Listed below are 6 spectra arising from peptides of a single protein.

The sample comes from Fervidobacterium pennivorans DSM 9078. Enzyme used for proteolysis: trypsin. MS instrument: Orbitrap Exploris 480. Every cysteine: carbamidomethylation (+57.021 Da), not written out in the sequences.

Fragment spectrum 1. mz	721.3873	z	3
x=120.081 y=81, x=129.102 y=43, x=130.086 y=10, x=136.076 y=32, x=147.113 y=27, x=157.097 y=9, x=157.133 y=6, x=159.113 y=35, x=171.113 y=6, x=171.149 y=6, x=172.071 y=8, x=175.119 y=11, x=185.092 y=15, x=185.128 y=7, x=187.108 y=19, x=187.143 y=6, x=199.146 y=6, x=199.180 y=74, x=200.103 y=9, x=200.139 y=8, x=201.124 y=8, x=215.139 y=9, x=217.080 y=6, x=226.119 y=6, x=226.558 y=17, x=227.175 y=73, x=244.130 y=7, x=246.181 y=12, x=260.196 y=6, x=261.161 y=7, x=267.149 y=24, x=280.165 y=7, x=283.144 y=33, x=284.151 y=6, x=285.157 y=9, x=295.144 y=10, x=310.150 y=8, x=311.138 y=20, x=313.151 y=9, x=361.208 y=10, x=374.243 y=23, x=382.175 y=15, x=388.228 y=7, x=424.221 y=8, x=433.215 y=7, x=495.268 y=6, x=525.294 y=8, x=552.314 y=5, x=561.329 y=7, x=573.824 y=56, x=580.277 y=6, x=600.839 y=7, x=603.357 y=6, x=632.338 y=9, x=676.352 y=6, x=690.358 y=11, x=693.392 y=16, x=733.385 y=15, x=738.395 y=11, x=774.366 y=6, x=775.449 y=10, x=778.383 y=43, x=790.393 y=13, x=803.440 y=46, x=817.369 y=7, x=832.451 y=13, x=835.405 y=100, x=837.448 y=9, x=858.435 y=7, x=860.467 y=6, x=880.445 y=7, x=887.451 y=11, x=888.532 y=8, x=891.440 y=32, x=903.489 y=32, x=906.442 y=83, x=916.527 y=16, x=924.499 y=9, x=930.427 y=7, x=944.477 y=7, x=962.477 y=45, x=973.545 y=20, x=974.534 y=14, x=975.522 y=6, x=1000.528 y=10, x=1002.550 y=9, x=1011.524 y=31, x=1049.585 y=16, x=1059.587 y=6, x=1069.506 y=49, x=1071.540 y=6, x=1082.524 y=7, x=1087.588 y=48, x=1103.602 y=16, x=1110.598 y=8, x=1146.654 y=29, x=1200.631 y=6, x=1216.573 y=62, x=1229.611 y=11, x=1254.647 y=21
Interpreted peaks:
F immonium	120.081
y1-H2O	129.102
y1-NH3	130.086
y1	147.113
b2	201.124
y2	246.181
int IGN	285.157
y3	361.208
y5	561.329
b11 2+	600.839
y6	676.352
b6	690.358
a7	775.449
y7	790.393
b7	803.440
a8	888.532
y8	891.440
b8	916.527
y9-H2O	944.477
y9	962.477
b9	973.545
a10	1059.587
b10	1087.588
y12-NH3	1229.611
Interpretation: ISRFEGLIGNIATNDTVDVK, probability 99%
Probably co-isolated: IIFYAGPTFSNGR, 2+, precursor 721.87. Ions: y1 175.119, b2 227.175, b3 374.243, y4 433.215, y7 778.383, y8 835.405, y9 906.442, y10 1069.506, y11 1216.573

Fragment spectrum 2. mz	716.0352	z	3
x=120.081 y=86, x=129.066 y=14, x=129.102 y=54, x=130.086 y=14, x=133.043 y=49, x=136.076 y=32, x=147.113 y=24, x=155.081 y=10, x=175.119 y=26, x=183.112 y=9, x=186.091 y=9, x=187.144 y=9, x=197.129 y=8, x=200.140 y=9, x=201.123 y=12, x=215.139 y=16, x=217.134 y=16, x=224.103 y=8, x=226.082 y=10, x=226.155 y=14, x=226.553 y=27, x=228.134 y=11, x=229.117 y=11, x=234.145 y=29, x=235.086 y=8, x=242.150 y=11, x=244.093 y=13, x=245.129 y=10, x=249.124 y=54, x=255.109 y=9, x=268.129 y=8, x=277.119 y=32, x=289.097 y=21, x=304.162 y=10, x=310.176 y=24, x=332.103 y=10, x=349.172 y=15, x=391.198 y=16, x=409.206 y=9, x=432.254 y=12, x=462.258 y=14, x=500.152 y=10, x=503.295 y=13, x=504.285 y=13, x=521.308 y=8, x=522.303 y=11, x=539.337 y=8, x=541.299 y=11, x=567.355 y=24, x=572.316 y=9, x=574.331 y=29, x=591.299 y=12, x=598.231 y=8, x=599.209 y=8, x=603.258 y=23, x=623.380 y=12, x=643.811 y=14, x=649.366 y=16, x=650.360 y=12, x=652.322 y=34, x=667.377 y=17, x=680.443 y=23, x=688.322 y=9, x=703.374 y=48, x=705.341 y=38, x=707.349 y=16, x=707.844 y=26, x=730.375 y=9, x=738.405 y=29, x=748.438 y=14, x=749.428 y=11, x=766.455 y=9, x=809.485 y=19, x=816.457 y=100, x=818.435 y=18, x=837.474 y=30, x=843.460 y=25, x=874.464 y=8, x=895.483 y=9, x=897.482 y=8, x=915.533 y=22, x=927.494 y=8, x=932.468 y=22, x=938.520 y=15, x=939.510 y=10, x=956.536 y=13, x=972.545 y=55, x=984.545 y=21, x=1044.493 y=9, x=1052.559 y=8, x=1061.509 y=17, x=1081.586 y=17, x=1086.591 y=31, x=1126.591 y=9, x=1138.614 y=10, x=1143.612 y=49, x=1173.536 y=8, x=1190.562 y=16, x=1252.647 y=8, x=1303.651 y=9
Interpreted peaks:
F immonium	120.081
y1-H2O	129.102
y1-NH3	130.086
y1	147.113
y2	234.145
a2	249.124
b2	277.119
y3	349.172
y4	462.258
y5	591.299
y11-NH3 2+	643.811
y11 2+	652.322
y6-NH3	688.322
y6	705.341
b6	730.375
b7	843.460
y8	932.468
b8-NH3	939.510
b8	956.536
y9-NH3	1044.493
y9	1061.509
y10-NH3	1173.536
y10	1190.562
y11	1303.651
Interpretation: FEPKLDLLEENLNELDSK, probability 99%

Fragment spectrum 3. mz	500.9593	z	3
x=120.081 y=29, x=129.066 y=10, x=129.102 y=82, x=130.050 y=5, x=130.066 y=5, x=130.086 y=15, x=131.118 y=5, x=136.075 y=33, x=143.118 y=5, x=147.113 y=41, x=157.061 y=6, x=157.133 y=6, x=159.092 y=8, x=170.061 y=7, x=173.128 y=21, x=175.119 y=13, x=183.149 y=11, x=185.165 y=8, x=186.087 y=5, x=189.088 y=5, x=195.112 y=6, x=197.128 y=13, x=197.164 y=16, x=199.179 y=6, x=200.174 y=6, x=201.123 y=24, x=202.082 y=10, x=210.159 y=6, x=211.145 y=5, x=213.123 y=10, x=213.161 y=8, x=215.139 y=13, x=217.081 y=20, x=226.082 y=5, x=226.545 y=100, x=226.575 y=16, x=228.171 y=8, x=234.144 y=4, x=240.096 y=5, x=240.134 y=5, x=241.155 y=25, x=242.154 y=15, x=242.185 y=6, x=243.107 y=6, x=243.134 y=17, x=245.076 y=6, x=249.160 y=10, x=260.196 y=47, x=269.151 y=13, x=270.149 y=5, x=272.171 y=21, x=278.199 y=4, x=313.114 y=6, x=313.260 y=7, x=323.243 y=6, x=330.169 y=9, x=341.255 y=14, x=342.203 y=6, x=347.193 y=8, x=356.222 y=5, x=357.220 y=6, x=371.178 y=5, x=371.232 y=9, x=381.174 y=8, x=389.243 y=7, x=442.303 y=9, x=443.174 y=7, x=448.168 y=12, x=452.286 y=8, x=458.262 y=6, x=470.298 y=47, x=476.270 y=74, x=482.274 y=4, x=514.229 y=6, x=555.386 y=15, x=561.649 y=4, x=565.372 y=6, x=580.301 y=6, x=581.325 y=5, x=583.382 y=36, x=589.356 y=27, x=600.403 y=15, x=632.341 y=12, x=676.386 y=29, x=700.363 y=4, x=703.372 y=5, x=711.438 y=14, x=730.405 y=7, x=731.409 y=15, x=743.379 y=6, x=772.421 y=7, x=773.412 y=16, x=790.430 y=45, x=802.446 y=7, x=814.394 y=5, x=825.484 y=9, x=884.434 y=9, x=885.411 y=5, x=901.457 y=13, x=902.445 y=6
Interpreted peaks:
y1-H2O	129.102
y1-NH3	130.086
y1	147.113
a2	200.174
b2-H2O	210.159
b2-NH3	211.145
b2	228.171
y2-H2O	242.185
y2	260.196
a3	313.260
b3-H2O	323.243
b3	341.255
int VIE	342.203
b6 2+	356.222
y3-H2O	371.232
y3	389.243
a4	442.303
b4-H2O	452.286
y4-H2O	458.262
b4	470.298
y4	476.270
a5	555.386
b5-H2O	565.372
b5	583.382
y5	589.356
y6	676.386
b6	711.438
y7-H2O	772.421
y7-NH3	773.412
y7	790.430
b7	825.484
y8-NH3	901.457
Interpretation: KVIEIQNSISELK, probability 99%

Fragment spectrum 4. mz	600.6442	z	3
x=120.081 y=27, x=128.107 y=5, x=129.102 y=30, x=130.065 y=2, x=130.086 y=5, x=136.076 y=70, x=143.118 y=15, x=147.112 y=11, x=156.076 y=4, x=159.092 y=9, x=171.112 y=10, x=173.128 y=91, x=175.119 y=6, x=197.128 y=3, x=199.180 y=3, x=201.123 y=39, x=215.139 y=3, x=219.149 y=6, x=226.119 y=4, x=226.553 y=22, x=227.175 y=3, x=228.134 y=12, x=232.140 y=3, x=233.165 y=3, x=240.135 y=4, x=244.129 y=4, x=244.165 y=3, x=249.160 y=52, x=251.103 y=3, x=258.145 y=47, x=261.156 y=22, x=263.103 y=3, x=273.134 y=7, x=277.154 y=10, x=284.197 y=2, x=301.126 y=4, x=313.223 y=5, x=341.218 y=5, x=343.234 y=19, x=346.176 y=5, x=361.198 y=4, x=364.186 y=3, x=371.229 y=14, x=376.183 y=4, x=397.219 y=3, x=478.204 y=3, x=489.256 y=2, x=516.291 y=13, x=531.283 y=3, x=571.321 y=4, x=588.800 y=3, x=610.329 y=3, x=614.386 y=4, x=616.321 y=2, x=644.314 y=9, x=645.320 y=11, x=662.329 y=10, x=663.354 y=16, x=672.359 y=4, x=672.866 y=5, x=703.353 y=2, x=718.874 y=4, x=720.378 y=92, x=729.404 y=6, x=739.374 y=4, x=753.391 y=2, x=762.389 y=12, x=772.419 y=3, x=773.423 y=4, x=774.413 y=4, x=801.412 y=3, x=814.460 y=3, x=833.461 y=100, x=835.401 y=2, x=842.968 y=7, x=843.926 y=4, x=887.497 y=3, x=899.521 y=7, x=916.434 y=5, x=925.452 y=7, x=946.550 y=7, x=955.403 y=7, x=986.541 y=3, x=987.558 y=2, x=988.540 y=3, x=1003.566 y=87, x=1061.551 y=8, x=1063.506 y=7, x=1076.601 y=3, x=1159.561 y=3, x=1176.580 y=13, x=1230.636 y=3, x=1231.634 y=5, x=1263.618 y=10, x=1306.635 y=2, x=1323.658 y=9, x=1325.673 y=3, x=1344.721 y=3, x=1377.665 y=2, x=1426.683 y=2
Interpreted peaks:
F immonium	120.081
y1-H2O	129.102
y1-NH3	130.086
Y immonium	136.076
y1	147.112
y2-NH3	244.129
a2	249.160
y2	261.156
b2	277.154
b3-H2O	346.176
b3	364.186
y3	376.183
y9 2+	531.283
y10 2+	588.800
y11 2+	662.329
y12 2+	718.874
b6	739.374
y13-H2O 2+	753.391
y13 2+	762.389
y6	774.413
y14-NH3 2+	835.401
y14 2+	843.926
y7	887.497
y9	1061.551
y10-NH3	1159.561
y10	1176.580
y11-NH3	1306.635
y11	1323.658
Interpretation: LYSLFDSSLREIDNK, probability 99%
Probably co-isolated: IGGLILDQTLKPGEWR, 3+, precursor 599.34. Ions: b2 171.112, y1 175.119, b3 228.134, b4 341.218, y2 361.198, y5 644.314, y8 986.541

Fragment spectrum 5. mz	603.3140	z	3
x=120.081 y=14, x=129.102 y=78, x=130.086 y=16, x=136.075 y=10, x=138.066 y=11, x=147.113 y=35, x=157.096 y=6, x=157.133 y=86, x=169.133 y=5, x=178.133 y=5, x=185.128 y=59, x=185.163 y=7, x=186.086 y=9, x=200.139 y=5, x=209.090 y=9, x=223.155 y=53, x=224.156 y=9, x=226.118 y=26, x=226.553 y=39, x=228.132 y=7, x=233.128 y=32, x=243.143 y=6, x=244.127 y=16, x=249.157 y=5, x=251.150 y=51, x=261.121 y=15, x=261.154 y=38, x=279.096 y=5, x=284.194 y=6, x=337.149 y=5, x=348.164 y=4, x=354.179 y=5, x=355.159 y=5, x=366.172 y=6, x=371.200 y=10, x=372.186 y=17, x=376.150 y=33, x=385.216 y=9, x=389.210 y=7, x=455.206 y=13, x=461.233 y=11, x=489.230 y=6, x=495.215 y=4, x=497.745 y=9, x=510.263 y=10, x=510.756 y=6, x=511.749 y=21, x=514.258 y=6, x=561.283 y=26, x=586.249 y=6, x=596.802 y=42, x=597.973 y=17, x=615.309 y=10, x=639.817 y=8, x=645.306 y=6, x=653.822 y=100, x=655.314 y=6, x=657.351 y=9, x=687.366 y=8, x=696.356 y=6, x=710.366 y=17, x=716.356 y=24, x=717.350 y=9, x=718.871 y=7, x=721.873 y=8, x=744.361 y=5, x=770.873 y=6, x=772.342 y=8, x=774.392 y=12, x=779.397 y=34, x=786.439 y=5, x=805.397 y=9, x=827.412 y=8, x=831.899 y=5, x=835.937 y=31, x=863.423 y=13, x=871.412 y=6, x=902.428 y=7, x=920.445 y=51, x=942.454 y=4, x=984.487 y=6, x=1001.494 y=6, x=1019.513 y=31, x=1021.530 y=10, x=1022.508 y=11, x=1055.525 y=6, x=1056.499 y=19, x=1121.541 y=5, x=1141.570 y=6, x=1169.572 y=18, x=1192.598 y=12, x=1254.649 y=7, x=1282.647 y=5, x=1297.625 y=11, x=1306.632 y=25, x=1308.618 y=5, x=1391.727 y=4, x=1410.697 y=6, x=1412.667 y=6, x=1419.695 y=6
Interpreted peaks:
y1-H2O	129.102
y1-NH3	130.086
y1	147.113
int AN	186.086
int NI-CO	200.139
a2	223.155
a2 iso1	224.156
int NI	228.132
y4-NH3 2+	243.143
y2-NH3	244.127
b2	251.150
y2	261.154
int IVA	284.194
b3-H2O	348.164
b3	366.172
y3-H2O	371.200
y3-NH3	372.186
y7-NH3 2+	385.216
y3	389.210
b7 2+	455.206
b4	495.215
b8 2+	511.749
b9 2+	561.283
b10 2+	596.802
b11-NH3 2+	645.306
b11 2+	653.822
y11 2+	657.351
y6	687.366
b12 2+	710.366
y12 2+	721.873
y13-NH3 2+	770.873
b13 2+	774.392
y13 2+	779.397
y7	786.439
y14-NH3 2+	827.412
y14 2+	835.937
b8	1022.508
b9	1121.541
b10	1192.598
b11	1306.632
a12	1391.727
b12	1419.695
Interpretation: HLDEEREIVANIQNK, probability 99%

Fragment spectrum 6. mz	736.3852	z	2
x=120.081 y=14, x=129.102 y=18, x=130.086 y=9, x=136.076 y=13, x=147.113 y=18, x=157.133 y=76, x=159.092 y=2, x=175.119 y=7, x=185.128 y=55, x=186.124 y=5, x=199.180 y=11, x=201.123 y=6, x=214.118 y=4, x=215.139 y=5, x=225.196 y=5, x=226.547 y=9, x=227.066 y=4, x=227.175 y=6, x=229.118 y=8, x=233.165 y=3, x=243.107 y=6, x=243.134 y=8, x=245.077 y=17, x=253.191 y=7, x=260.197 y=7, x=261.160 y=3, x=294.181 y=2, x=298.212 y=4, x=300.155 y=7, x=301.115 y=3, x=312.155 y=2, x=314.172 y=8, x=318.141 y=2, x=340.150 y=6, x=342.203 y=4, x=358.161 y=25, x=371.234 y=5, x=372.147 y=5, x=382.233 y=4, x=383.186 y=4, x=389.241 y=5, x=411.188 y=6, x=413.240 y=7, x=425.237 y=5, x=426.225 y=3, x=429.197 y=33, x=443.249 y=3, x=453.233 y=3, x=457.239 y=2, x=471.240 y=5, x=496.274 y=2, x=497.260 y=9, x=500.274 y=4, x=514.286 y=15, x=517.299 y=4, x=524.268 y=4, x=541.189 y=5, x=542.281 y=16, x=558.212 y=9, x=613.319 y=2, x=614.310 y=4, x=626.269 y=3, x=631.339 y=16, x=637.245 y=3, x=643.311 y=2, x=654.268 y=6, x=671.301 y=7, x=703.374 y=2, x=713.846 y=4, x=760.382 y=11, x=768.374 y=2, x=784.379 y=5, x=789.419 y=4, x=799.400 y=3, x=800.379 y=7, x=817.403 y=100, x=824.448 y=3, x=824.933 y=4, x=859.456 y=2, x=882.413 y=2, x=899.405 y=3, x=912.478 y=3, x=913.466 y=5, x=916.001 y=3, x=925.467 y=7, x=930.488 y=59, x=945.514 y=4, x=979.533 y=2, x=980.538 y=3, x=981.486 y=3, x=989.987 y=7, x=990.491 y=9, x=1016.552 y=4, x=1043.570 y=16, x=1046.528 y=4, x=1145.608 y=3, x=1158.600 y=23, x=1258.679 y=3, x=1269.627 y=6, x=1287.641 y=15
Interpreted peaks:
y1-H2O	129.102
y1-NH3	130.086
y1	147.113
a2	157.133
b2	185.128
int LL-CO	199.180
int DL-CO	201.123
int LE-CO	215.139
int ED-H2O	227.066
int LL	227.175
int DL	229.118
int NQ	243.107
int LE	243.134
int ED	245.077
y2	260.197
int LGE	300.155
int GEN	301.115
b3	314.172
int LED-H2O	340.150
int DLL	342.203
int LED	358.161
y3	389.241
b4-H2O	411.188
int LLGE	413.240
b4	429.197
y4-NH3	500.274
a5	514.286
y4	517.299
b5-H2O	524.268
b5	542.281
y5-NH3	614.310
y5	631.339
y6	760.382
y7-H2O	799.400
y7-NH3	800.379
y7	817.403
y8-H2O	912.478
y8-NH3	913.466
y8	930.488
y9	1043.570
y10	1158.600
y11-H2O	1269.627
y11	1287.641
Interpretation: ALEDLLGENQEIK, probability 99%

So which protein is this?
S-layer protein (Ferpe_0956, H9UC23).

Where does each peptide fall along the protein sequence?
LYSLFDSSLREIDNK (73-87), KVIEIQNSISELK (278-290), ALEDLLGENQEIK (350-362), FEPKLDLLEENLNELDSK (735-752), HLDEEREIVANIQNK (780-794), ISRFEGLIGNIATNDTVDVK (802-821).

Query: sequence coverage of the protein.
In residues: 94 of 970, or 10%.